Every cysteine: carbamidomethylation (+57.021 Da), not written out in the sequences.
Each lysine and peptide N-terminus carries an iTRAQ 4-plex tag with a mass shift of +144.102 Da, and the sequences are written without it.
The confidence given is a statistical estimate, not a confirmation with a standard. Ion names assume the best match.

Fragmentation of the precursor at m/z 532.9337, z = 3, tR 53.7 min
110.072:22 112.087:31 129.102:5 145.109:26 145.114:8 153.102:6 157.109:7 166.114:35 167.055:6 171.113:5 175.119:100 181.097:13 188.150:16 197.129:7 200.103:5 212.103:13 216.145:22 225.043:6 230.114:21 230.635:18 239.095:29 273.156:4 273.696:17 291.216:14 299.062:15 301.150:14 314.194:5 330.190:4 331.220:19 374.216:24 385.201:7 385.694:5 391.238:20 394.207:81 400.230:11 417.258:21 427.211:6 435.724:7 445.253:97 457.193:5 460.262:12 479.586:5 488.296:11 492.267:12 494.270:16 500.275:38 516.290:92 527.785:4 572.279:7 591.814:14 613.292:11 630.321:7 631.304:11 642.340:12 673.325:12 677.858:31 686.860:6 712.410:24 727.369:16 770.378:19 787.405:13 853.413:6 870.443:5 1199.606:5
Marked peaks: 175.119 = y1, 331.220 = y2, 166.114 = y2^2, 460.262 = y3, 230.635 = y3^2, 787.405 = y6, 394.207 = y6^2, 216.145 = b1, 374.216 = b3, 445.253 = b4, 516.290 = b5, 157.109 = y1-H2O, 314.194 = y2-NH3, 572.279 = y4-NH3, 673.325 = y5-NH3, 770.378 = y6-NH3, 385.201 = y6-H2O^2, 385.694 = y6-NH3^2, 870.443 = y7-H3PO4, 435.724 = y7-H3PO4^2, 492.267 = y8-H3PO4^2, 527.785 = y9-H3PO4^2, 591.814 = y11-H3PO4^2, 642.340 = y12-H3PO4^2, 712.410 = b7-H3PO4, 188.150 = a1, 417.258 = a4, 488.296 = a5, 500.275 = prec-H3PO4^3, 200.103 = int(GAA), 212.103 = int(TGA-H2O), 230.114 = int(TGA), 301.150 = int(TGAA), 457.193 = int(PTEE), 613.292 = int(PTEER), 112.087 = immonium R-NH3, 145.109 = cleaved tag
Best match: ATGAALT[+79.9663]PTEERR
P(correct): 0.99
Lower-ranked matches: n/a
Error: +0.1 ppm | Explained intensity: 74% | Bonds covered: 8 of 12 | Protein match: Unconventional myosin-IXb (Myo9b, Q9QY06) | Taxon: Mus musculus | Residues the ladder does not order: T2-G3, L6-T7, P8-E10

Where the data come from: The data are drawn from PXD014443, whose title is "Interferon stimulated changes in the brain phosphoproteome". The sample derives from Mus musculus. Digestion was done with trypsin. Note that the instrument was Q Exactive.